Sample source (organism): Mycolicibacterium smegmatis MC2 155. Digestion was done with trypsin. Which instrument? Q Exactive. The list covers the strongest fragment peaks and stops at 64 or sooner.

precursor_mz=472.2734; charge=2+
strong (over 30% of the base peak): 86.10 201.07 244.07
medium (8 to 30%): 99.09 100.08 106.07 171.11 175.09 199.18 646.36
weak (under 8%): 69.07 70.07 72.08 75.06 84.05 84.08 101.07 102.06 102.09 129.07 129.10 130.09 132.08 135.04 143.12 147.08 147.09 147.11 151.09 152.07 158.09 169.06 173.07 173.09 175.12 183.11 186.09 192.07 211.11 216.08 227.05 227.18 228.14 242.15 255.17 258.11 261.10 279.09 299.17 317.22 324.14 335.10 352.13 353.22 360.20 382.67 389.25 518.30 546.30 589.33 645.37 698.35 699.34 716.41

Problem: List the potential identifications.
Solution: LNAVSVGQR
Match probability: 0.98
Runners-up: none close

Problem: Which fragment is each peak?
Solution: 72.08 immonium V | 84.05 immonium Q-NH3 | 86.10 immonium L/I | 101.07 immonium Q | 158.09 y1-NH3 | 175.12 y1 | 211.11 b2-NH3 | 228.14 b2 | 299.17 b3 | 360.20 y3 | 546.30 y5 | 645.37 y6 | 716.41 y7